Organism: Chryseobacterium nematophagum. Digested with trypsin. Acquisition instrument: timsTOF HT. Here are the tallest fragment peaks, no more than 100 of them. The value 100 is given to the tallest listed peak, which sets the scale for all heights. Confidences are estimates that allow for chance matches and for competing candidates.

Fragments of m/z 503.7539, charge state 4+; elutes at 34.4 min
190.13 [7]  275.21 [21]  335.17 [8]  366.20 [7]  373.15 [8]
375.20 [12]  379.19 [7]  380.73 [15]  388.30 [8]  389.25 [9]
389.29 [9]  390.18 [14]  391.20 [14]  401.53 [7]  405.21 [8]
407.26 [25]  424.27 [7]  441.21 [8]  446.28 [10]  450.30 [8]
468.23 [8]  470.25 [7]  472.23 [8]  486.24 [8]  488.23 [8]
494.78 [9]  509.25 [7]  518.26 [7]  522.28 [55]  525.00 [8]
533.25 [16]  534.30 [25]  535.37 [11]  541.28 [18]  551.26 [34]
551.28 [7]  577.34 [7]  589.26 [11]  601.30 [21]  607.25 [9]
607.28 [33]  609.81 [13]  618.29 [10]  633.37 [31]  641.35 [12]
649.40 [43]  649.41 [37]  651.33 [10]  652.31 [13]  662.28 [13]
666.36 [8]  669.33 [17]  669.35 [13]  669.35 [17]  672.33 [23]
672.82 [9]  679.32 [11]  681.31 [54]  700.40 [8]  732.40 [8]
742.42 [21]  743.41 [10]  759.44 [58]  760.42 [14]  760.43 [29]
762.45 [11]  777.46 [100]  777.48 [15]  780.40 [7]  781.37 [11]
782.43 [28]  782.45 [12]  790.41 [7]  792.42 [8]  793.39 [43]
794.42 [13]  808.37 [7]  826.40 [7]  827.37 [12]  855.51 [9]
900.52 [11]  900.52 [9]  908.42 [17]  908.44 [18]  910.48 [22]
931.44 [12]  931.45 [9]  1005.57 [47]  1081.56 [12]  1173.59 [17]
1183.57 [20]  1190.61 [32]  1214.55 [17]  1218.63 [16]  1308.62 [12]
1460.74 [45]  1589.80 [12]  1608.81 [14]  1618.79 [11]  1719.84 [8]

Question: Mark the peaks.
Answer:
m/z 681.31: y5
m/z 931.45: y7 +HI
m/z 672.33: y11^2+
m/z 407.26: b3 +RIH
m/z 522.28: b4 +D
m/z 669.35: b5 +F
m/z 335.17: b5^2+
m/z 782.43: b6 +L
m/z 1081.56: b9 +QGN
m/z 541.28: b9^2+
m/z 609.81: b10^2+ +H
m/z 666.36: b11^2+ +I
m/z 1460.74: b12 +E
m/z 607.28: y10-NH3^2+
m/z 601.30: b10-NH3^2+
m/z 1589.80: b13-H2O
m/z 1719.84: b14-NH3
m/z 641.35: a5

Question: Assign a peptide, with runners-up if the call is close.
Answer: RIHDFLQGNHIEFEEK (prob. 0.99)

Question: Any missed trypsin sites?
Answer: 1; cleavage was missed after R1.